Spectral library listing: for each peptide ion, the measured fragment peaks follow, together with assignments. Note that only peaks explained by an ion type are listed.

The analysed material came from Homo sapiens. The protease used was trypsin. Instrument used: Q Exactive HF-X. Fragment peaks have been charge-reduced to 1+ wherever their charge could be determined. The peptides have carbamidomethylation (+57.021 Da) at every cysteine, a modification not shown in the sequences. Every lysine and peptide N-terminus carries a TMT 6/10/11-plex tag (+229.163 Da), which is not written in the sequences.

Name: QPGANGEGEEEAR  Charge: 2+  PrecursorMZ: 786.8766
102.055 26 imm(E)
112.087 22 imm(R-NH3)
158.092 31 y1-NH3
175.119 182 y1
187.071 27 GE internal
229.130 23 y2-NH3
230.170 362 cleaved tag
246.156 203 y2
330.234 302 a1
340.162 23 PGAN internal
358.228 637 b1
375.198 85 y3
504.241 65 y4
526.226 24 PGANGE internal
583.340 34 b4
690.305 97 y6
697.383 24 b5
876.370 39 y8
883.447 38 b7
1061.451 22 y10
1069.510 30 b9
1118.470 46 y11
1197.514 27 y12-H2O
1198.498 42 y12-NH3
1215.524 736 y12
1327.593 26 b11
1572.746 999 p
Probability: 99%

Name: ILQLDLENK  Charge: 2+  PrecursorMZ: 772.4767
230.170 999 cleaved tag
315.259 151 a1
343.254 232 b1
376.276 207 y1
456.339 106 b2
490.319 106 y2
584.398 126 b3
619.362 57 y3
732.446 130 y4
812.509 128 b5
847.473 71 y5
960.557 53 y6
1054.635 51 b7
1201.700 83 y8
1543.951 454 p
Probability: 99%

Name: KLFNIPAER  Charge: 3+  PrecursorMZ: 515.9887
120.081 161 imm(F)
158.092 131 y1-NH3
175.119 999 y1
230.170 795 cleaved tag
298.139 122 PAE internal
424.294 153 b3++
455.225 190 y4-NH3
472.252 421 y4
481.316 494 b4++
488.285 606 LFNI internal
559.433 259 a1
587.428 330 b1
672.517 262 a2
699.378 125 y6
846.448 123 y7
Probability: 99%